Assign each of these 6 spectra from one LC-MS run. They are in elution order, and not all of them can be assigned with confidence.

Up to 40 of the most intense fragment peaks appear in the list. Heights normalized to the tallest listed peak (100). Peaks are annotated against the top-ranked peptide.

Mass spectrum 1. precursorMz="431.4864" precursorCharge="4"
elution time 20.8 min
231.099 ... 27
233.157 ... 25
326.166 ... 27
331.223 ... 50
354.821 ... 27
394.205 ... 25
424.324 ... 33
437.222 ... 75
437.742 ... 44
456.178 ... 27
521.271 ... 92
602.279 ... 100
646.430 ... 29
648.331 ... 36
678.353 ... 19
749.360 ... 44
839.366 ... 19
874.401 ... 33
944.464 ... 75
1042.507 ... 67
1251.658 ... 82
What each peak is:
- 331.22: y2 +RR
- 437.22: y8++
- 944.46: y9 +A
- 521.27: y10++ +P
- 1251.66: y12 +PL
- 231.10: b2 +TE
Ranking: {"TELKPLPASGGPEDRR": "90%"}
PTMs: none; Chemical formula: C73H123N23O25; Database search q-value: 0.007

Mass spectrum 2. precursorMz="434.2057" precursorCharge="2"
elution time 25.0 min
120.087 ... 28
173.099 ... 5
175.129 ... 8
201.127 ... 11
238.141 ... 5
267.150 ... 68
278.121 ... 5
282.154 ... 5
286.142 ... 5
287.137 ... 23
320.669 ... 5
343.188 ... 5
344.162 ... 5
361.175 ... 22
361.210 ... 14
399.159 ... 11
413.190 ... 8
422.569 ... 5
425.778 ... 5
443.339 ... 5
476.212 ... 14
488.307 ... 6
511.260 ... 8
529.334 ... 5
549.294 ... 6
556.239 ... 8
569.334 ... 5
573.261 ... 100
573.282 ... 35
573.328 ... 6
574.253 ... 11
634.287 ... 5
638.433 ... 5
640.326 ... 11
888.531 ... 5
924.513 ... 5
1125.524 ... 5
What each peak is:
- 361.18: y3 +GER
- 476.21: y4 +D
- 573.26: y5 +P
- 287.14: y5++
- 286.14: y2-H2O
- 344.16: y3-NH3
- 556.24: y5-NH3
- 278.12: y5-H2O++
- 267.15: a2
Ranking: {"FFPDGER": "80%"}

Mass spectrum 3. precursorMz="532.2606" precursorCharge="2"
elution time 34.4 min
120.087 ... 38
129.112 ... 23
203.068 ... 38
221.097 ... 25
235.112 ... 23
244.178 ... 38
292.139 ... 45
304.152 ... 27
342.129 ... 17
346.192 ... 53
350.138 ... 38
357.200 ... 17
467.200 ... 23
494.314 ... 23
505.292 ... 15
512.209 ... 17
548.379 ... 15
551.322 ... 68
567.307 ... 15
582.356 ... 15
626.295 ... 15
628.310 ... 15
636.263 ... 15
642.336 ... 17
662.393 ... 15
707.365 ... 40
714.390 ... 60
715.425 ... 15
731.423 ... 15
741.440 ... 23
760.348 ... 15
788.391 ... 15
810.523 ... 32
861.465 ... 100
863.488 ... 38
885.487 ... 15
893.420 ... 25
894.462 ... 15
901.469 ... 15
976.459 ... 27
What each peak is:
- 494.31: y4
- 551.32: y5 +G
- 714.39: y6 +Y
- 861.47: y7 +F
- 203.07: b2 +SD
- 350.14: b3 +F
Ranking: {"SDFYGYAIK": "90%"}
PTMs: none; Chemical formula: C51H70N10O15; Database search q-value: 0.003

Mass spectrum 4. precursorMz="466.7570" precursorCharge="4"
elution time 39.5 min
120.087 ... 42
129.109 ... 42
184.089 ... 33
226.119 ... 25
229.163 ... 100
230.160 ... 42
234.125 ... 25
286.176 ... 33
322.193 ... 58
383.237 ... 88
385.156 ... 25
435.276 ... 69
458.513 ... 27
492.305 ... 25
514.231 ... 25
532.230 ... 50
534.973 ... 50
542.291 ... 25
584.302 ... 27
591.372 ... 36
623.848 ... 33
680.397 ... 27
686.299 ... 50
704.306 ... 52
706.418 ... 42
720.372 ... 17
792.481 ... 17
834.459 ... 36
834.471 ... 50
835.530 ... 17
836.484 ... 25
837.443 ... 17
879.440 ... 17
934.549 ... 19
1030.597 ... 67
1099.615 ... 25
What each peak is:
- 322.19: y2 +FR
- 435.28: y3 +L
- 492.31: y4 +G
- 591.37: y5 +V
- 706.42: y6 +D
- 834.47: y7 +K
- 1030.60: y9 +PV
- 623.85: y11++ +ES
- 680.40: y12++ +I
- 534.97: y14+++ +DK
- 1099.62: y10-H2O
- 234.13: a2
Ranking: {"NFDKIESPVKDVGLFR": "98%"}
PTMs: none; Chemical formula: C85H134N22O25; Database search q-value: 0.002

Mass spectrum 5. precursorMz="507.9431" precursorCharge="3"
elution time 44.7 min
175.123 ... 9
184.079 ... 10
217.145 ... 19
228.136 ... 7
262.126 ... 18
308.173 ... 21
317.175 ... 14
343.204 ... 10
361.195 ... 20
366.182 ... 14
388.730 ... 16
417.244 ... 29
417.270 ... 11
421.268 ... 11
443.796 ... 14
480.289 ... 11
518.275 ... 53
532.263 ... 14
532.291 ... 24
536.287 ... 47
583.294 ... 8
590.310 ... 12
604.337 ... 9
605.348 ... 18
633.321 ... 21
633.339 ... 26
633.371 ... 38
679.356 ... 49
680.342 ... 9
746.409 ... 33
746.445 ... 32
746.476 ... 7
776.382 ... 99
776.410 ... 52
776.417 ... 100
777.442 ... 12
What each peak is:
- 175.12: y1 +R
- 417.24: y3 +IE
- 532.26: y4 +D
- 679.36: y5 +F
- 776.38: y6 +P
- 308.17: b3 +AVH
- 421.27: b4 +L
- 536.29: b5 +D
- 633.34: b6 +P
- 317.18: b6++
- 746.41: b7 +L
- 518.28: b5-H2O
- 605.35: a6
- 366.18: int HLD
Ranking: {"AVHLDPLPFDIER": "99%"}
PTMs: none; Chemical formula: C70H108N18O20; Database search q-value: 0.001

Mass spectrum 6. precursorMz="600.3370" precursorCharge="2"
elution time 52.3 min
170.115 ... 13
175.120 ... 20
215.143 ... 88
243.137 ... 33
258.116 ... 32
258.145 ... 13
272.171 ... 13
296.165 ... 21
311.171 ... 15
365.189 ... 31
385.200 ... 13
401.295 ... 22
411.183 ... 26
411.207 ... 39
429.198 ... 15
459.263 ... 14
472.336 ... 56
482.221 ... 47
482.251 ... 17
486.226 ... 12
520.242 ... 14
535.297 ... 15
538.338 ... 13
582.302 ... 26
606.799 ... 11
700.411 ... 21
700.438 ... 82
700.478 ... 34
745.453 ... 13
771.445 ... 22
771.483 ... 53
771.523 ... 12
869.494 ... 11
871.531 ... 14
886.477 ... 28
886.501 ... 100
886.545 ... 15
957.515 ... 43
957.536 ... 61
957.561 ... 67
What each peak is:
- 175.12: y1 +R
- 401.30: y3 +LL
- 472.34: y4 +A
- 700.44: y6 +VE
- 771.48: y7 +A
- 886.50: y8 +D
- 957.54: y9 +A
- 243.14: b2 +EL
- 429.20: b4 +AD
- 869.49: y8-NH3
- 296.17: b3-H2O
- 411.18: b4-H2O
- 482.22: b5-H2O
- 215.14: a2
Ranking: {"ELADAVEALLR": "95%"}
PTMs: none; Chemical formula: C52H90N14O18; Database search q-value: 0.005

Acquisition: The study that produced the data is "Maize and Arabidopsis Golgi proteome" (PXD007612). Organisms in this study: Arabidopsis thaliana and Zea mays. Digestion was done with trypsin. Instrument: TripleTOF 5600.